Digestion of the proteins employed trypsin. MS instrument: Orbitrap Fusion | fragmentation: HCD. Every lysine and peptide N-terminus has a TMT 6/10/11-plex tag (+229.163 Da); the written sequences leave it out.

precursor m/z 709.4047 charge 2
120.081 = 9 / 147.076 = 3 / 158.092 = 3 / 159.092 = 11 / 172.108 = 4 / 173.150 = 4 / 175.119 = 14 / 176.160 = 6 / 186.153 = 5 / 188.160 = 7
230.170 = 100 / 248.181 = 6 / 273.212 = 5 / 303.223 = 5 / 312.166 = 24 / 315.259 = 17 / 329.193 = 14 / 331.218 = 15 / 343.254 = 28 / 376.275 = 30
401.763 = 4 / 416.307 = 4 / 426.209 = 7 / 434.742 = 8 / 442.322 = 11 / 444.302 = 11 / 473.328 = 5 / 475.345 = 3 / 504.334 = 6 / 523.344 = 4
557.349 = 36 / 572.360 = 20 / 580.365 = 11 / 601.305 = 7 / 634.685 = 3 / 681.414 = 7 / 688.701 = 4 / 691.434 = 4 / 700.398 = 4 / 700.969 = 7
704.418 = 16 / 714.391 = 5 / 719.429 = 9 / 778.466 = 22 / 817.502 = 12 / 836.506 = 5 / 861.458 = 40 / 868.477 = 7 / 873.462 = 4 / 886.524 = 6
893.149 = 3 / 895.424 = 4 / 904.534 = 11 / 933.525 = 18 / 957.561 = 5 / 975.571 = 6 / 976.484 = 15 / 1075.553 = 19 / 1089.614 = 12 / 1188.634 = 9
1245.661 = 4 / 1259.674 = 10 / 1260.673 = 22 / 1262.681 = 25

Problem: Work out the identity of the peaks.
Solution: 175.119 is y1+ +R | 329.193 is y3+ +PG | 601.305 is y6+ +SAN | 714.391 is y7+ +L | 861.458 is y8+ +F | 976.484 is y9+ +D | 1075.553 is y10+ +V | 343.254 is b1+ +L | 442.322 is b2+ +V | 557.349 is b3+ +D | 704.418 is b4+ +F | 817.502 is b5+ +L | 904.534 is b6+ +S | 975.571 is b7+ +A | 1089.614 is b8+ +N | 158.092 is y1-NH3+ | 312.166 is y3-NH3+ | 426.209 is y4-NH3+ | 886.524 is b6-H2O+ | 957.561 is b7-H2O+ | 315.259 is a1+ | 700.398 is parent-H2O++ | 120.081 is imm F | 230.170 is tag ion

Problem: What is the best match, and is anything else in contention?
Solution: LVDFLSANPGR
Confidence: almost certain, 99%
Also possible: none in contention

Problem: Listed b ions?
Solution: b1, b2, b3, b4, b5, b6, b7 and b8.

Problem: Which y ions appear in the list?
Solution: y1, y3, y6, y7, y8, y9 and y10.